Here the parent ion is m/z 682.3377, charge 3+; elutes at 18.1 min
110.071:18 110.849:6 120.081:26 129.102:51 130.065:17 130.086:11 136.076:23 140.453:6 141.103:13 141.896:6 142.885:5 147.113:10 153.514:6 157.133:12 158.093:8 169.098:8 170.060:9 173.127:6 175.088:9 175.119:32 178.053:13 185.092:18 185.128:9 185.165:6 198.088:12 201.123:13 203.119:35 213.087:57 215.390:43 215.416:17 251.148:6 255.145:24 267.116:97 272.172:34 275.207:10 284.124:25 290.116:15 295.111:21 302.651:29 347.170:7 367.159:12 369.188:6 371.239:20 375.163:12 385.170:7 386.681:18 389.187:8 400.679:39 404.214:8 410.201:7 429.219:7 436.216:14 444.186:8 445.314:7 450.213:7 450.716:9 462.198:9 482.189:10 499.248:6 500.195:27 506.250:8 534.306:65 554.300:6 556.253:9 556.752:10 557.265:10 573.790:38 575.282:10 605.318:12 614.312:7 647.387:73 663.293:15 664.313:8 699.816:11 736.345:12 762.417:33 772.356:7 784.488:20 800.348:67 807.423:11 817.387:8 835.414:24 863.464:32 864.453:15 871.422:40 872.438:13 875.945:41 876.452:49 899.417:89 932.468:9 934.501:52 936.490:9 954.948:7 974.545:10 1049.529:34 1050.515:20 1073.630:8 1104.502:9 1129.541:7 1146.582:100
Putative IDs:
1. M[Oxidation]FPDRHVPDATDIYVPR [99%]
Theoretical neutral mass: 2043.9836 Da | Bond coverage: 13 of 16 | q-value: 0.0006 | Protein: Amine oxidase domain-containing protein (BRADI_3g20677v3, A0A0Q3I6A4) | Protein positions: 390-406 | Taxon: Brachypodium distachyon | Observed mass: 2043.991 Da | Residues the ladder does not order: M1-F2, P3-R5
Peak identities: H immonium (110.071) | F immonium (120.081) | Y immonium (136.076) | y1-NH3 (158.093) | y1 (175.119) | internal PD-CO (185.092) | internal PD (213.087) | y2-NH3 (255.145) | a2 (267.116) | y2 (272.172) | internal PDA (284.124) | b2 (295.111) | internal PDR (369.188) | y3 (371.239) | internal PDAT (385.170) | b6 2+ (400.679) | b7 2+ (450.213) | internal PDATD (500.195) | internal PDRH (506.250) | y4 (534.306) | b9 2+ (556.253) | b9 2+ iso1 (556.752) | y10 2+ (573.790) | internal PDRHV (605.318) | y5 (647.387) | b5 (663.293) | b12 2+ (699.816) | y6 (762.417) | a6 (772.356) | b6 (800.348) | y7 (863.464) | a7 (871.422) | y15 2+ (875.945) | y15 2+ iso1 (876.452) | b7 (899.417) | b8-CH4SO (932.468) | y8 (934.501) | y9 (1049.529) | y10-NH3 (1129.541) | y10 (1146.582)

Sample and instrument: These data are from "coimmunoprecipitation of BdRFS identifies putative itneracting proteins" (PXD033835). organism=Brachypodium distachyon. Conditions of this sample: material: leaf; health: healthy; extract: co-immunoprecipitation eluate, in-gel trypsin digest. Digest: trypsin. Instrument: Q Exactive HF (fragmentation by HCD).